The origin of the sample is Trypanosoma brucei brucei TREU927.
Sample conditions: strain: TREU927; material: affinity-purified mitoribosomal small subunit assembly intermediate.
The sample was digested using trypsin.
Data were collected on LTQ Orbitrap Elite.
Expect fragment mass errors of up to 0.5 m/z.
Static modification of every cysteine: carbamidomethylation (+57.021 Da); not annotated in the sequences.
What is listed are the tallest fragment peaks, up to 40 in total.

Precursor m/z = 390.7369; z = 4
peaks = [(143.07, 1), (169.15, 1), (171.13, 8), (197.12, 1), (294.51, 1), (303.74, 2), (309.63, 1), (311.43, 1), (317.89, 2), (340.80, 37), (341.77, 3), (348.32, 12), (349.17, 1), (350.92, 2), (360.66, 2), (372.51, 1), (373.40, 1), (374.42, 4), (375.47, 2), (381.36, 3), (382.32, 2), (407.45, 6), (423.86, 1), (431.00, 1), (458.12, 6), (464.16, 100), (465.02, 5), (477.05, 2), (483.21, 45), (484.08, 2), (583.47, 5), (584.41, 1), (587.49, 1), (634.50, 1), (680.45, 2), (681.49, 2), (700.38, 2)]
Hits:
* LGPRPLIILDHSTK | high
Mods: none; Formula: C71H122N20O19; Monoisotopic mass: 1558.9195 Da; Cleavages seen: 4 of 13; Protein match: AB hydrolase-1 domain-containing protein (Tb07.15M23.630, Q57Y49); Observed mass: 1558.918 Da
What each peak is: {"171.13": "b2", "350.92": "y6^2", "374.42": "b7^2", "407.45": "y7^2", "464.16": "y8^2 or y12^3", "483.21": "y13^3", "700.38": "y6"}